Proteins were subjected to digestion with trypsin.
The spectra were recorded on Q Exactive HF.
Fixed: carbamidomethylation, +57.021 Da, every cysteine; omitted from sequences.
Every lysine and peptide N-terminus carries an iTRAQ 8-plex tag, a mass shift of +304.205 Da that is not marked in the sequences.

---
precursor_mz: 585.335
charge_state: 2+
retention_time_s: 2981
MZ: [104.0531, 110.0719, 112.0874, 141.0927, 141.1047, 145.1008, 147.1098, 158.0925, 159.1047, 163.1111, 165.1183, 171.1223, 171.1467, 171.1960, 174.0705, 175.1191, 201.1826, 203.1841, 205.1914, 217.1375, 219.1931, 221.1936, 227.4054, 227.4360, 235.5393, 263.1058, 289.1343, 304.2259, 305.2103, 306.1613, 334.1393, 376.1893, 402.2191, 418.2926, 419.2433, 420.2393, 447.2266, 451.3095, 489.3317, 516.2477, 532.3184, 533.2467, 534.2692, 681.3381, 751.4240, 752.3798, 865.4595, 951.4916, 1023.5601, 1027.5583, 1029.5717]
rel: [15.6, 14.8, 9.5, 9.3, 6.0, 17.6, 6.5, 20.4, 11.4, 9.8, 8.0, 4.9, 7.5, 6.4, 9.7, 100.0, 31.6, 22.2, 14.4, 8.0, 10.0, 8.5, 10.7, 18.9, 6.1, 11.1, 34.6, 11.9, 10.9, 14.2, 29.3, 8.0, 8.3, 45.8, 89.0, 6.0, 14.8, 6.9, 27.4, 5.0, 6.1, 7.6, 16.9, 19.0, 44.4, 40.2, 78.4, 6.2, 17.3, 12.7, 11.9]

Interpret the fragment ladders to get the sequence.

Charge 2+ and m/z 585.335 put the neutral mass of the precursor at 1168.655 Da.

y ions: C-terminus first, starting mass water plus a proton (19.018):
y1 175.1191: +156.1013 = R
y2 306.1613: +131.0422 = M
y3 419.2433: +113.0820 = L/I
y4 534.2692: +115.0259 = D
y5 681.3381: +147.0689 = F
y6 752.3798: +71.0417 = A
The gap from the last y ion to the whole peptide (MH+) is 417.28, which corresponds to L/I with the terminal +304.21

For the b series, read from the N-terminus and start from a proton (1.007):
b1 418.2926: +417.2853 = L/I with the terminal +304.21
b2 489.3317: +71.0391 = A
b4 751.4240: +262.0923 = maybe D + F, or M + M; order not shown
Last b ion to whole peptide (MH+, less water): 400.23 = a gap (residues unknown)

It matches LAFDIMR, which is 1168.658 Da by calculation. The masses do not tell L from I, so that choice is not read from the ladders.

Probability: 99%
Annotated peaks:
104.0531,Imm-M
112.0874,Imm-R-NH3
158.0925,y(1)-NH3
175.1191,y(1)
289.1343,y(2)-NH3
305.2103,tag ion
306.1613,y(2)
334.1393,internal AFD
376.1893,internal FDI
402.2191,y(3)-NH3
418.2926,b(1)
419.2433,y(3)
447.2266,internal AFDI
489.3317,b(2)
534.2692,y(4)
681.3381,y(5)
751.4240,b(4)
752.3798,y(6)